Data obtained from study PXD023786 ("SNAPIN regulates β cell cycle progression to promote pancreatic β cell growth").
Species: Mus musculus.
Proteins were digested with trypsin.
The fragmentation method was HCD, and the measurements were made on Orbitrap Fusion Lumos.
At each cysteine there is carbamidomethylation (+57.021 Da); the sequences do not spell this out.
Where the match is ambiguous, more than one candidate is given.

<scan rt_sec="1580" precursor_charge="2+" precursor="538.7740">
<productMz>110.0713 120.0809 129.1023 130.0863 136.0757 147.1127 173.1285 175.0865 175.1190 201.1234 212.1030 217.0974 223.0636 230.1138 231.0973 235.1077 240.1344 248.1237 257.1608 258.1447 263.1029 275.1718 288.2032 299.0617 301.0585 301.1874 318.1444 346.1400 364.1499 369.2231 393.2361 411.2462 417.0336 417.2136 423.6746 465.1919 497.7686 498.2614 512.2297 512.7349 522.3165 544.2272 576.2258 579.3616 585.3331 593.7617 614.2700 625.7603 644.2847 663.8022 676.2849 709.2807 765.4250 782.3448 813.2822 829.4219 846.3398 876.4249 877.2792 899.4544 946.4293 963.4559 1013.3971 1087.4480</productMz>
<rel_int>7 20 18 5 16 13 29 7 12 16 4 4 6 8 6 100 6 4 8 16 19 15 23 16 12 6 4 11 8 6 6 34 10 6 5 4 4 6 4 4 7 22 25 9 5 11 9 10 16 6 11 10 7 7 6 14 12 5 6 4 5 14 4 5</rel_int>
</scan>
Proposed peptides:
1. ISVREPM(ox)QT: moderate, 70%
Ion assignments: 248.1237 y(2), 876.4249 y(7), 963.4559 y(8), 201.1234 b(2), 585.3331 b(5), 829.4219 b(7), 230.1138 y(2)-18, 231.0973 y(2)-17, 899.4544 y(8)-64, 946.4293 y(8)-17, 765.4250 b(7)-64, 173.1285 a(2)